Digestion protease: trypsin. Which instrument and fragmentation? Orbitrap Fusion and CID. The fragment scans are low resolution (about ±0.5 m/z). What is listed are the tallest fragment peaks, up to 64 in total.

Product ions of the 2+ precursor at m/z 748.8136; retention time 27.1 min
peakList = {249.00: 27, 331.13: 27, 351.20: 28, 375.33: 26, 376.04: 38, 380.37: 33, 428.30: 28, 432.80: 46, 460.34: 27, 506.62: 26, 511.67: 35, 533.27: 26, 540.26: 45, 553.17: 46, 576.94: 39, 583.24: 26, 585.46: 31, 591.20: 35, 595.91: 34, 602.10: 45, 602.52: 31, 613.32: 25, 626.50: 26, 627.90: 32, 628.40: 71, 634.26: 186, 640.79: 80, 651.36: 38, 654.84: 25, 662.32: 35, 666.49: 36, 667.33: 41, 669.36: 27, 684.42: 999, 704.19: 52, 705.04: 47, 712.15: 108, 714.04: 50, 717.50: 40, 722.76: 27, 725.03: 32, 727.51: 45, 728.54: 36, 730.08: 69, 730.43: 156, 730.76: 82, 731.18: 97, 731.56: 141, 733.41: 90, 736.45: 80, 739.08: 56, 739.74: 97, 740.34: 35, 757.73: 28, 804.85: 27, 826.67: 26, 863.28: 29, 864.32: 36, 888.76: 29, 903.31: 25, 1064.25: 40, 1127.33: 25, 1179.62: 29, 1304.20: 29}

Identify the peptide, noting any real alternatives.
#1 SETGGGGSMVEESNR - 99%

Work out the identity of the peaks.
y5 = 634.26; parent-18^2 = 739.74; y6 = 733.41; y13^2 = 640.79; y7 = 864.32; b10 = 863.28; y12 = 1179.62; y10^2 = 533.27; b4 = 375.33

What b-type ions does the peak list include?
b4 and b10.

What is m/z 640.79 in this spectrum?
m/z 640.79 corresponds to y13^2, i.e. the last 13 residues (TGGGGSMVEESNR), charge 2+.